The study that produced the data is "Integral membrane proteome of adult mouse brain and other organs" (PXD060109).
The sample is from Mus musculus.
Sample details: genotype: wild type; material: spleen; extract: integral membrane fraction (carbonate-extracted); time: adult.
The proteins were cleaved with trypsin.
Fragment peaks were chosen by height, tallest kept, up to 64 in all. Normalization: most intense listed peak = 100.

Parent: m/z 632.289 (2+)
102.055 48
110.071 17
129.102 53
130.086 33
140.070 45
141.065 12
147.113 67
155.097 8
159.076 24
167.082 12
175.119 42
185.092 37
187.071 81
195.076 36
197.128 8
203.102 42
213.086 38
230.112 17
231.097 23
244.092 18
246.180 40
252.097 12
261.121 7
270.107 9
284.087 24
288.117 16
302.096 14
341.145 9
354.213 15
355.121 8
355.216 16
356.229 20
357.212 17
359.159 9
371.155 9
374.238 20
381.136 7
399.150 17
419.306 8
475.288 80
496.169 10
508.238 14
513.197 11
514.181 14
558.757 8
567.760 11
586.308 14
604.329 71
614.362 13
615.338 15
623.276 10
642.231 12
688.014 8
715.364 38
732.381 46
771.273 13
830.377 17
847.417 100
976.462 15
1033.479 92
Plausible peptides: {"ETGEDQETQVK": "near certain"}
Modified residues: none | Bond coverage: 10 of 10 | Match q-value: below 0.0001 | From protein: GTPase IMAP family member 8 (Gimap8, Q75N62) | Location: 642-652 | Order not fixed by the main ion series: none
Labelled peaks: 102.055 is a(1), 129.102 is y(1)-H2O, 130.086 is y(1)-NH3, 141.065 is int. TG-H2O, 147.113 is y(1), 159.076 is int. TG, 187.071 is int. GE, 203.102 is a(2), 213.086 is b(2)-H2O, 230.112 is int. TQ, 231.097 is b(2), 244.092 is int. DQ, 246.180 is y(2), 270.107 is b(3)-H2O, 284.087 is int. GED-H2O, 288.117 is b(3), 302.096 is int. GED, 356.229 is y(3)-H2O, 357.212 is y(3)-NH3, 374.238 is y(3), 399.150 is b(4)-H2O, 475.288 is y(4), 508.238 is y(9)-H2O 2+, 514.181 is b(5)-H2O, 558.757 is y(10)-H2O 2+, 567.760 is y(10) 2+, 586.308 is y(5)-H2O, 604.329 is y(5), 623.276 is precursor-H2O 2+, 642.231 is b(6)-H2O, 715.364 is y(6)-NH3, 732.381 is y(6), 771.273 is b(7)-H2O, 830.377 is y(7)-NH3, 847.417 is y(7), 976.462 is y(8), 1033.479 is y(9)